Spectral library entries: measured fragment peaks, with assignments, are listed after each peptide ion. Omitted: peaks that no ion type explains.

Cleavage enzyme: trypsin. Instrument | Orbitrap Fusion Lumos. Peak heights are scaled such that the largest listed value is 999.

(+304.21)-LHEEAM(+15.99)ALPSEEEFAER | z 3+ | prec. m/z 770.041
1277.594 | 66 [y11]
1215.634 | 19 [b8]
1206.562 | 64 [y10]
1102.551 | 43 [b7]
1093.477 | 974 [y9]
1075.464 | 54 [y9-H2O]
1038.559 | 14 [b7-CH4SO]
1031.514 | 15 [b6]
996.424 | 135 [y8]
978.416 | 17 [y8-H2O]
967.516 | 18 [b6-CH4SO]
909.390 | 46 [y7]
891.378 | 11 [y7-H2O]
884.475 | 70 [b5]
813.442 | 82 [b4]
785.444 | 18 [a4]
780.352 | 58 [y6]
719.286 | 18 [PSEEEF internal]
684.399 | 76 [b3]
656.409 | 16 [a3]
651.307 | 62 [y5]
608.318 | 15 [b8^2+]
555.357 | 127 [b2]
551.779 | 382 [b7^2+]
547.242 | 76 [y9^2+]
522.267 | 62 [y4]
516.261 | 999 [b6^2+]
507.255 | 94 [b6-H2O^2+]
442.743 | 825 [b5^2+]
433.736 | 50 [b5-H2O^2+]
418.298 | 125 [b1]
407.224 | 421 [b4^2+]
398.221 | 24 [b4-H2O^2+]
390.304 | 30 [a1]
375.198 | 21 [y3]
342.704 | 163 [b3^2+]
332.163 | 16 [M(+15.99)AL internal]
314.134 | 21 [PSE internal]
296.123 | 22 [PSE-H2O internal]
290.117 | 31 [AM(+15.99)A internal]
278.182 | 75 [b2^2+]
267.108 | 12 [HE internal]
259.091 | 17 [EE internal]
219.079 | 41 [AM(+15.99) internal]
175.118 | 60 [y1]
110.071 | 43 [immonium H]
Reliability: 0.99